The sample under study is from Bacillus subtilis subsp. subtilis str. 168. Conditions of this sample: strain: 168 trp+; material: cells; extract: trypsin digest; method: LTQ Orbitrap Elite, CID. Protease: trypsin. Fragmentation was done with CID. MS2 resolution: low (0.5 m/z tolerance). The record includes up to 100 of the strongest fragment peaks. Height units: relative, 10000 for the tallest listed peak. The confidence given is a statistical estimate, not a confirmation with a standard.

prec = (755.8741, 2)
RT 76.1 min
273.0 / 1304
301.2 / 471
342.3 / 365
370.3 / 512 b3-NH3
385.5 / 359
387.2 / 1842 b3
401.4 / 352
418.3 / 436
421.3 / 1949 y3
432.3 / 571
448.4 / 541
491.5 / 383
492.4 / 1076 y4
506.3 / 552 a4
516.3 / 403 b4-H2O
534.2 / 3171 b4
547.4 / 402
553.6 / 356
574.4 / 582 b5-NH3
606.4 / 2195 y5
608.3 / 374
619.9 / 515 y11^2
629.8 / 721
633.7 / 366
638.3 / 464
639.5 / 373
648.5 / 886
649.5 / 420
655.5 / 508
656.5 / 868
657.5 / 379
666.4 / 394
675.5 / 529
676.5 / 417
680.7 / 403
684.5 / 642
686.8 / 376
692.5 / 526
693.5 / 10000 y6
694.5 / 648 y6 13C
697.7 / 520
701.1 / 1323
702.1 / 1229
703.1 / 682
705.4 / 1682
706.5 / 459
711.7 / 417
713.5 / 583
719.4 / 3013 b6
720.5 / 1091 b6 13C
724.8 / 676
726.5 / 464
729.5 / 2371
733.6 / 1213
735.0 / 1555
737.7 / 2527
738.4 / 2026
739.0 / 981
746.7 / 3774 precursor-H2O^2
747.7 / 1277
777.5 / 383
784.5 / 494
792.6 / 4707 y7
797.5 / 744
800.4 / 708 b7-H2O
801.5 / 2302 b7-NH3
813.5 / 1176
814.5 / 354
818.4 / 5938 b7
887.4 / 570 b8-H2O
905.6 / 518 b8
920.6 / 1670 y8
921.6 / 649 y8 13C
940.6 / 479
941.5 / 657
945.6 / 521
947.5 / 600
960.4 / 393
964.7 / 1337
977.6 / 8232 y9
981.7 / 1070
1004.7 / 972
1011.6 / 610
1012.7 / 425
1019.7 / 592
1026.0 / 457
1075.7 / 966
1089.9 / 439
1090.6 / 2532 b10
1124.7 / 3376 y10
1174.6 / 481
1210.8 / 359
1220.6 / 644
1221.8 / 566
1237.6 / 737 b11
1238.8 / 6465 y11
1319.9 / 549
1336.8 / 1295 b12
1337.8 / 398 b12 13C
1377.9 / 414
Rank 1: [Carbamidomethyl]-SQNFGQVSNAFVR (prob. 0.55)
Measured neutral mass: 1509.734 Da